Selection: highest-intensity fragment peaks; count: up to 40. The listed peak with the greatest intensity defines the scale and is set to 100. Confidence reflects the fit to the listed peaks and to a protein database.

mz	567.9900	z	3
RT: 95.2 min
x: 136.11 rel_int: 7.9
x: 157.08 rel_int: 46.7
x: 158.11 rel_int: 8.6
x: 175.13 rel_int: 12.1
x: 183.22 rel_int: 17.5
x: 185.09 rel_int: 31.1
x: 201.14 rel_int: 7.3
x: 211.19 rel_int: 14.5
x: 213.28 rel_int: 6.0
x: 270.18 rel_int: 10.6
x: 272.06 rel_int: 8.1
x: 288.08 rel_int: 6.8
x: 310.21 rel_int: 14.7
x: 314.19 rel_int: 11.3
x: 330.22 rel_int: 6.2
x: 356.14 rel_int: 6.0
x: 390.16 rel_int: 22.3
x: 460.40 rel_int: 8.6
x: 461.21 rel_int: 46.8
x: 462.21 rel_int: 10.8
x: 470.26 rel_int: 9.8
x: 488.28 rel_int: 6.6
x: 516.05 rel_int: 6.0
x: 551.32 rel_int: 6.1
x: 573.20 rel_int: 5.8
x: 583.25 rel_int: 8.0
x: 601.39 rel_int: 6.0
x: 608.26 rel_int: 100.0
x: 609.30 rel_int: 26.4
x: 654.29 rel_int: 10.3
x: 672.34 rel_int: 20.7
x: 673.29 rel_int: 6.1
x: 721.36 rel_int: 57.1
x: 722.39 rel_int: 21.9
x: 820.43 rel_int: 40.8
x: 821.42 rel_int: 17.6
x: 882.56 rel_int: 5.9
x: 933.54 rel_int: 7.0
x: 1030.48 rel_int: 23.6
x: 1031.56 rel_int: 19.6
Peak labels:
157.08  a2 or y1-H2O
175.13  y1
185.09  b2
201.14  b4 2+
272.06  y2-NH3
314.19  b3
390.16  y3
461.21  y4
462.21  y4 isotope
470.26  b5-H2O
488.28  b5
516.05  y9 2+
551.32  y10 2+
573.20  a6
583.25  b6-H2O
601.39  b6
608.26  y5
609.30  y5 isotope
654.29  b7-H2O
672.34  b7
673.29  b7 isotope
721.36  y6
722.39  y6 isotope
820.43  y7
821.42  y7 isotope
882.56  b9
933.54  y8
1030.48  y9
1031.56  y9 isotope
Proposed sequence: ALESSLAPIVIFATNR
How sure: near certain
Modifications: none
Elemental formula: C77H128N20O23
Theoretical neutral mass: 1700.9461 Da
Precursor error: +1.2 ppm
Measured neutral mass: 1700.948 Da
Stretches of unproven order: A1-L2, T14-N15

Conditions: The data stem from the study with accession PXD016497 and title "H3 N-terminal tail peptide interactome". Sampled organism(s): Xenopus laevis. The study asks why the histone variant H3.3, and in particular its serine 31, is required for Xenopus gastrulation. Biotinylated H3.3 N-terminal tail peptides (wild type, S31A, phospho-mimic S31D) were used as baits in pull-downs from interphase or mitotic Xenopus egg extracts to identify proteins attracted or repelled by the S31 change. Protein cleavage by trypsin. Fragment spectra were generated by HCD and measured on Orbitrap Fusion. The fragment scans are low resolution (about ±0.5 m/z).